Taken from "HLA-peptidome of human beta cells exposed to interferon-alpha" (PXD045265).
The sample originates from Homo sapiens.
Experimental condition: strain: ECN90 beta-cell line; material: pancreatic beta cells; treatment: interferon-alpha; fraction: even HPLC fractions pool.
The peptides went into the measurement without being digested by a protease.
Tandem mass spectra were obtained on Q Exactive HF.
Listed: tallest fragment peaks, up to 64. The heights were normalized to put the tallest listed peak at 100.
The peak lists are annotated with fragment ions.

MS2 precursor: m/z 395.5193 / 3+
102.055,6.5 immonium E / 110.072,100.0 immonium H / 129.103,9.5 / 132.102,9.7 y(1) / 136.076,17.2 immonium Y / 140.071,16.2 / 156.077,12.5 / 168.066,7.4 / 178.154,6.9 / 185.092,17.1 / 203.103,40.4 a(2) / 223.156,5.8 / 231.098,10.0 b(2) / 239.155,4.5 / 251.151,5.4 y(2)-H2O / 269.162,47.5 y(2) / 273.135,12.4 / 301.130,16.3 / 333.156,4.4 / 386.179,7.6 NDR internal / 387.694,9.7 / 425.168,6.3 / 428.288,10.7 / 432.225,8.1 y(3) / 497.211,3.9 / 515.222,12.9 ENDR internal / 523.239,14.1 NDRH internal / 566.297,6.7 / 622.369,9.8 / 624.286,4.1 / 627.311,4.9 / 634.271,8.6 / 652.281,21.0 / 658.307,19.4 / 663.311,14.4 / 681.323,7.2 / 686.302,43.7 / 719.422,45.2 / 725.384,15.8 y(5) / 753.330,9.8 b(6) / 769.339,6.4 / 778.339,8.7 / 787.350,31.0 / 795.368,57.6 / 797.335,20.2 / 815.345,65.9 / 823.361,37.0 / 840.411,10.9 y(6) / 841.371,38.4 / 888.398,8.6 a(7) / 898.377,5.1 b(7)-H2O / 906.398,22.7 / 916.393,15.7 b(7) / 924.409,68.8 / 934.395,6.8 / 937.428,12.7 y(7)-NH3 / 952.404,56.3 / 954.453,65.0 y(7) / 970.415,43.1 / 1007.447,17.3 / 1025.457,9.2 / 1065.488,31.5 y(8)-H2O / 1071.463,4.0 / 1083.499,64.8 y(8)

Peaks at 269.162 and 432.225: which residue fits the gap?
Gap 163.063: tyrosine (Y), residue mass 163.063.

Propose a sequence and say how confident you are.
TENDRHYHI
Est. probability: 0.99
Next best: none in contention